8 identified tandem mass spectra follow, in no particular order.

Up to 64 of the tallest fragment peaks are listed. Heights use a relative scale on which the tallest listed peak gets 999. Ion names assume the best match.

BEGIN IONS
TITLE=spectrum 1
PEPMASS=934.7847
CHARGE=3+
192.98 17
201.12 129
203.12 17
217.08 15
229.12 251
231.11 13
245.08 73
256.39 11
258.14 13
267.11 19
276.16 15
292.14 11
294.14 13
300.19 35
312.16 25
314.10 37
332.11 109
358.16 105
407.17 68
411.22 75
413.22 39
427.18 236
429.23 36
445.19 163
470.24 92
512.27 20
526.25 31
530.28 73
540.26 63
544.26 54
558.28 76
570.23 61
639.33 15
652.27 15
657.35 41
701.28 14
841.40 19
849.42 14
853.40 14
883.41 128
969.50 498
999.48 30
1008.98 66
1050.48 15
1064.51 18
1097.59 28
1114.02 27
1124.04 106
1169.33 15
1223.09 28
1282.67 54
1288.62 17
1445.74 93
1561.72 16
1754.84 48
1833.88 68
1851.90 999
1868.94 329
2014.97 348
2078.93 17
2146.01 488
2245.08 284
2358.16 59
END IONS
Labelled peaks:
m/z 201.12: a2
m/z 203.12: int VM-CO
m/z 217.08: int ES
m/z 229.12: b2
m/z 231.11: int VM
m/z 245.08: int DE
m/z 258.14: y2-H2O
m/z 267.11: int HE
m/z 276.16: y2
m/z 292.14: int PGH
m/z 300.19: int SLV
m/z 314.10: int DES-H2O
m/z 332.11: int DES
m/z 358.16: b3
m/z 407.17: int PGHD
m/z 413.22: y3
m/z 427.18: b4-H2O
m/z 429.23: int ESLV
m/z 445.19: b4
m/z 470.24: y4
m/z 530.28: a5
m/z 540.26: b5-H2O
m/z 558.28: b5
m/z 570.23: int PGHDY
m/z 639.33: b6-H2O
m/z 657.35: b6
m/z 849.42: y15²⁺
m/z 969.50: y9
m/z 999.48: y18-NH3²⁺
m/z 1064.51: y19-H2O²⁺
m/z 1097.59: y10
m/z 1114.02: y20-H2O²⁺
m/z 1223.09: y22²⁺
m/z 1282.67: y12
m/z 1445.74: y13
m/z 1754.84: y16
m/z 1851.90: y17
m/z 2014.97: y18
m/z 2146.01: y19
m/z 2245.08: y20
m/z 2358.16: y21
Possible sequences:
* LDESLVMYPGHDYGQKPTSTIGHEK (99%)
Theoretical neutral mass: 2801.3330 Da
Error: -0.3 ppm
Matched intensity: 82%
Bonds covered: 16 of 24
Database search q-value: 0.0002
From protein: Beta-lactamase-like protein (gloB, A0A060HLI7)

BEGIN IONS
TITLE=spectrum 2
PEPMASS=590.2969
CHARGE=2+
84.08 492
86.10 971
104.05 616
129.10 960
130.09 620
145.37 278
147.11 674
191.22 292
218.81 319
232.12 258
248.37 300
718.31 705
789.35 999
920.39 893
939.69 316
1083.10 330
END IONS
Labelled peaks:
m/z 84.08: imm K-NH3
m/z 86.10: imm L/I
m/z 104.05: imm M
m/z 129.10: y1-H2O
m/z 130.09: y1-NH3
m/z 147.11: y1
m/z 718.31: b6
m/z 789.35: b7
m/z 920.39: b8
Possible sequences:
* SREMVDAMLK (90%)
Theoretical neutral mass: 1178.5788 Da
Error: +0.4 ppm
Matched intensity: 77%
Bonds covered: 4 of 9
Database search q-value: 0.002
From protein: Putative chaperonin Hsp60/Cpn60/TCP-1 (NVIE_014730, A0A060HGG3)

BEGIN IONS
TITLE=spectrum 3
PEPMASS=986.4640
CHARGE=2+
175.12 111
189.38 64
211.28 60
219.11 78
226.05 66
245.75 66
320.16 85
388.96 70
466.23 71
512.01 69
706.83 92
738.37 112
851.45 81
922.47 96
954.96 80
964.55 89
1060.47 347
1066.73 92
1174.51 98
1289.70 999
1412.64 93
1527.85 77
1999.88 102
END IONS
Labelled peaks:
m/z 175.12: y1
m/z 706.83: y12²⁺
m/z 1060.47: y9
m/z 1174.51: y10
m/z 1412.64: y12
Possible sequences:
* TIVM[+15.9949]VTHNPELAEAC[+57.0215]DR (90%)
Theoretical neutral mass: 1970.9190 Da
Error: -2.8 ppm
Matched intensity: 24%
Bonds covered: 4 of 16
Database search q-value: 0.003
From protein: ABC efflux transporter, ATP-binding protein (NVIE_028580, A0A060HVQ3)

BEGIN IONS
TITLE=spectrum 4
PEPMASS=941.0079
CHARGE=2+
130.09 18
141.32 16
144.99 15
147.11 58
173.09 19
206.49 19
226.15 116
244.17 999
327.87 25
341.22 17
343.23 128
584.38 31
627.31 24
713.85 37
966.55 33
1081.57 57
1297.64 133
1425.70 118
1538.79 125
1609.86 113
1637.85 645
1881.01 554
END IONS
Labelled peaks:
m/z 130.09: y1-NH3
m/z 147.11: y1
m/z 173.09: b2
m/z 226.15: y2-H2O
m/z 244.17: y2
m/z 341.22: int QIV
m/z 343.23: y3
m/z 584.38: y5
m/z 1081.57: b10
m/z 1297.64: b12
m/z 1425.70: b13
m/z 1538.79: b14
m/z 1609.86: a15
m/z 1637.85: b15
m/z 1881.01: parent
Possible sequences:
* ATPLDRVNVDTDQIVPK (99%)
Theoretical neutral mass: 1880.0003 Da
Error: +0.5 ppm
Matched intensity: 95%
Bonds covered: 7 of 16
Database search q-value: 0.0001
From protein: 3-isopropylmalate dehydratase (leuD1, A0A060HHD4)

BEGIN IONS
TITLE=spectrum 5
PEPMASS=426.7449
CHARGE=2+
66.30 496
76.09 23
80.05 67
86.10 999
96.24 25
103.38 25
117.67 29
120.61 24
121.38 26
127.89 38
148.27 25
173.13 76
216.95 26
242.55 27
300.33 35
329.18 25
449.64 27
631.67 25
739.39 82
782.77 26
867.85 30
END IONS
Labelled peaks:
m/z 86.10: imm L/I
m/z 173.13: a2
m/z 329.18: b4
m/z 739.39: y7
Possible sequences:
* ISGAYTIK (85%)
* another sequence or form (15%)
Theoretical neutral mass: 851.4753 Da
Error: -0.0 ppm
Matched intensity: 55%
Bonds covered: 2 of 7
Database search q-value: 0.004
From protein: Large ribosomal subunit protein uL15 (rpl15p, A0A060HG71)

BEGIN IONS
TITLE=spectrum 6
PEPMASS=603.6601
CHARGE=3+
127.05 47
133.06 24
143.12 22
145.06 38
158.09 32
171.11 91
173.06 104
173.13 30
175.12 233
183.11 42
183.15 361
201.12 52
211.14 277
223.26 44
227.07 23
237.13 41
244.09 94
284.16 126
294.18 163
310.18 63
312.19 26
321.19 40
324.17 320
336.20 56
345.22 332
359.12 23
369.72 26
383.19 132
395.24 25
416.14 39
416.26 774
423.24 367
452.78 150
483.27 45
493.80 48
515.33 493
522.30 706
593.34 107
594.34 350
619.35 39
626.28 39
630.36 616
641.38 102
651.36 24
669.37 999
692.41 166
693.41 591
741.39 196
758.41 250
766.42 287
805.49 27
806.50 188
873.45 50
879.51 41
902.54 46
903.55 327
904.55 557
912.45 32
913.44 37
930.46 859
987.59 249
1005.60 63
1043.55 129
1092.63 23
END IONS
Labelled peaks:
m/z 143.12: int LG-CO
m/z 145.06: int GD-CO
m/z 158.09: y1-NH3
m/z 171.11: int LG
m/z 173.06: int GD
m/z 175.12: y1
m/z 183.15: int PL-CO
m/z 211.14: int PL
m/z 237.13: int VH
m/z 244.09: int DQ
m/z 324.17: b3
m/z 336.20: int VHV
m/z 345.22: y3
m/z 359.12: int DQD
m/z 383.19: int PLGD
m/z 395.24: a4
m/z 416.14: int GDQD
m/z 416.26: y4
m/z 423.24: b4
m/z 483.27: int HVVF
m/z 515.33: y5
m/z 522.30: b5
m/z 626.28: int PLGDQD
m/z 630.36: y6
m/z 641.38: a6
m/z 651.36: b6-H2O
m/z 669.37: b6
m/z 741.39: y7-NH3
m/z 758.41: y7
m/z 766.42: b7
m/z 873.45: y8
m/z 879.51: b8
m/z 912.45: y9-H2O
m/z 913.44: y9-NH3
m/z 930.46: y9
m/z 1043.55: y10
Possible sequences:
* SVHVVFPLGDQDVAGIR (99%)
Theoretical neutral mass: 1807.9581 Da
Error: +0.2 ppm
Matched intensity: 69%
Bonds covered: 13 of 16
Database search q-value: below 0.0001
From protein: Putative cysteine synthase (cysM1, A0A060HR66)

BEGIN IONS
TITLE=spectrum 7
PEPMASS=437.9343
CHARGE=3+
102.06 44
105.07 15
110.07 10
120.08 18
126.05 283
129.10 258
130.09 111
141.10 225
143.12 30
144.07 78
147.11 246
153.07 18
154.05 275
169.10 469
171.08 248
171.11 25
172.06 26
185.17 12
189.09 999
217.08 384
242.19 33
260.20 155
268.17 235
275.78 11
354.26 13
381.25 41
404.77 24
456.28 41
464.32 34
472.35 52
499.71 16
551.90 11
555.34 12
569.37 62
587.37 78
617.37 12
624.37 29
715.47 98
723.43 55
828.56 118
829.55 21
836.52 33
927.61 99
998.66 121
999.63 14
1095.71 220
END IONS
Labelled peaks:
m/z 102.06: imm E
m/z 129.10: y1-H2O
m/z 130.09: y1-NH3
m/z 141.10: int PA-CO
m/z 143.12: int AV-CO
m/z 147.11: y1
m/z 169.10: int PA
m/z 171.11: int AV
m/z 189.09: a2
m/z 217.08: b2
m/z 242.19: y2-H2O
m/z 260.20: y2
m/z 268.17: int PAV
m/z 381.25: int PAVI
m/z 456.28: int VIKD
m/z 464.32: y8²⁺
m/z 472.35: y4
m/z 569.37: y5-H2O
m/z 587.37: y5
m/z 624.37: int PAVIKD
m/z 715.47: y6
m/z 828.56: y7
m/z 927.61: y8
m/z 998.66: y9
m/z 1095.71: y10
Possible sequences:
* SEPAVIKDVILK (99%)
Theoretical neutral mass: 1310.7810 Da
Error: +0.1 ppm
Matched intensity: 78%
Bonds covered: 9 of 11
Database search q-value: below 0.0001
From protein: Uridylate kinase (pyrH, A0A060HNM3)

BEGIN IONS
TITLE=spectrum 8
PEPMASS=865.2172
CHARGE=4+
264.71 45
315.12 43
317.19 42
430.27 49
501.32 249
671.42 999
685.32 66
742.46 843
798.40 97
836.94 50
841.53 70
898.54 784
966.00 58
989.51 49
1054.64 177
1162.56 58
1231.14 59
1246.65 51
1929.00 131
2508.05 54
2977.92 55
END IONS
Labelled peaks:
m/z 317.19: y3
m/z 430.27: y4
m/z 501.32: y5
m/z 671.42: y7
m/z 685.32: b7
m/z 742.46: y8
m/z 798.40: b8
m/z 841.53: y9
m/z 898.54: y10
m/z 1054.64: y12
m/z 1231.14: b24²⁺
m/z 1929.00: b18
Possible sequences:
* AAQDVEAIKAEADRAYLIGM[+15.9949]TGIGVGVAGIAIAAR (90%)
Theoretical neutral mass: 3456.8399 Da
Error: -0.1 ppm
Matched intensity: 89%
Bonds covered: 12 of 34
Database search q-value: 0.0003
From protein: Uncharacterized protein (NVIE_014340, A0A060HK50)

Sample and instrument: Species: Nitrososphaera viennensis EN76. Digested with trypsin. The instrument used was Q Exactive Plus. These are deconvoluted peaks, so an ion of higher charge, the precursor included, can appear at its 1+ m/z.